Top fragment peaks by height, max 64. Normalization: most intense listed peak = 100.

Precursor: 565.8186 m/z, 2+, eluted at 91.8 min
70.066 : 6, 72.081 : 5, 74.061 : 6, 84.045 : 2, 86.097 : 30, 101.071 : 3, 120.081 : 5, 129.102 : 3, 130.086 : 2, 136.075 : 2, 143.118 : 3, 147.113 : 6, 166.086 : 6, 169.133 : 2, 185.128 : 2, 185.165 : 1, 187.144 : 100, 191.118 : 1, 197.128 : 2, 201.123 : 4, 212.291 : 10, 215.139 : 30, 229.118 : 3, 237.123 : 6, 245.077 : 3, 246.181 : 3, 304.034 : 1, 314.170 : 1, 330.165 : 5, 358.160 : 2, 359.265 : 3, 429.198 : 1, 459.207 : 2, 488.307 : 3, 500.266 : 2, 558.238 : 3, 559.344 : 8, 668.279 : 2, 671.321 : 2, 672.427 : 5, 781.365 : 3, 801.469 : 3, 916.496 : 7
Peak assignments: 72.081 [V immonium], 74.061 [a1], 84.045 [E-H2O immonium], 86.097 [L/I immonium], 129.102 [y1-H2O], 130.086 [y1-NH3], 147.113 [y1], 185.128 [int. LA], 187.144 [a2], 197.128 [b2-H2O], 201.123 [int. LD-CO], 215.139 [b2], 229.118 [int. LD], 245.077 [int. DE], 246.181 [y2], 314.170 [int. ELA], 330.165 [b3], 358.160 [int. LDE], 359.265 [y3], 429.198 [int. DELA], 459.207 [b4], 488.307 [y4], 559.344 [y5], 672.427 [y6], 801.469 [y7], 916.496 [y8]
Call: TLDELAEIVK
Posterior probability: 99%
Other candidates: none
Mods: none; Formula: C50H87N11O18; Calculated monoisotopic mass: 1129.6231 Da; Mass error: -0.4 ppm; Bond coverage: 8 of 9; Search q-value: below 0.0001; Protein: Glycogen debranching enzyme (CNAG_04879, J9VS96); Protein positions: 411-420; Taxon: Cryptococcus neoformans; Precursor neutral mass: 1129.623 Da

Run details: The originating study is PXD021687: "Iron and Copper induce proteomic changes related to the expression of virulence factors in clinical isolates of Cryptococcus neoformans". Material from Cryptococcus neoformans VNI was analysed. Digestion enzyme: trypsin. The measurements were made on Q Exactive HF.